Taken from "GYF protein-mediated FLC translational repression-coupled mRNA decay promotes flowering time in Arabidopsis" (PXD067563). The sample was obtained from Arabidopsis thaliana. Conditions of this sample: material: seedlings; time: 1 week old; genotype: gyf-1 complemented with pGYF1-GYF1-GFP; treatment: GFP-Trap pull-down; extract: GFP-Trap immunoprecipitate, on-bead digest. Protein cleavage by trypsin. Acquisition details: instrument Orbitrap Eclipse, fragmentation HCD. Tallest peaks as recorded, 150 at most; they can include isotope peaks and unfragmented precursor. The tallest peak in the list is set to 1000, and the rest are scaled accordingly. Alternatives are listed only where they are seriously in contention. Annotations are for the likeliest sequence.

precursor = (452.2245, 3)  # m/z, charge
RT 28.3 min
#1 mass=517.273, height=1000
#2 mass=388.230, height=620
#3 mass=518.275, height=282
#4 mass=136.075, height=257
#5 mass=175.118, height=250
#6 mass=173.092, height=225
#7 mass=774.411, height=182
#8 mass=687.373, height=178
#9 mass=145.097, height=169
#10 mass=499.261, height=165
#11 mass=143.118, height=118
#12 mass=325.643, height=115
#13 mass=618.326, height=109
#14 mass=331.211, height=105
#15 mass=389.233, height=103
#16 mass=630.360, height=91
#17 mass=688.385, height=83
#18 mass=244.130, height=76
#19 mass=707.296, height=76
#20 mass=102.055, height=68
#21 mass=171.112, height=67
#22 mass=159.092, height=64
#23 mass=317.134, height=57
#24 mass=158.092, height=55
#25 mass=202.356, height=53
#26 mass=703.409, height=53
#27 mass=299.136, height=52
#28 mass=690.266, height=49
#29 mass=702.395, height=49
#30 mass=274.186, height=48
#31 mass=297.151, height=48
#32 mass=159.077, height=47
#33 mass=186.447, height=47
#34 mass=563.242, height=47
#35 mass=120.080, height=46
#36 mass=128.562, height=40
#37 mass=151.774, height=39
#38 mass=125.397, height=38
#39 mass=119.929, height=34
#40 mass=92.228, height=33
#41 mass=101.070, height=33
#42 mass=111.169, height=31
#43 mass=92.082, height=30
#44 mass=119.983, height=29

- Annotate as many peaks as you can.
  175.118 (y1 +R) | 274.186 (y2 +V) | 331.211 (y3 +G) | 388.230 (y4 +G) | 517.273 (y5 +E) | 630.360 (y6 +I) | 687.373 (y7 +G) | 774.411 (y8 +S) | 173.092 (b2 +TA) | 244.130 (b3 +A) | 158.092 (y1-NH3) | 499.261 (y5-H2O) | 563.242 (b6-H2O) | 707.296 (b8-H2O) | 145.097 (a2) | 143.118 (int GI-CO) | 159.077 (int AS) | 171.112 (int GI) | 102.055 (immonium E) | 136.075 (immonium Y) | 389.233 (y4 13C) | 518.275 (y5 13C)

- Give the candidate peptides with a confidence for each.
  TAASSYSGIEGGVR, 99%

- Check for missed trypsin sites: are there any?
  No site was missed.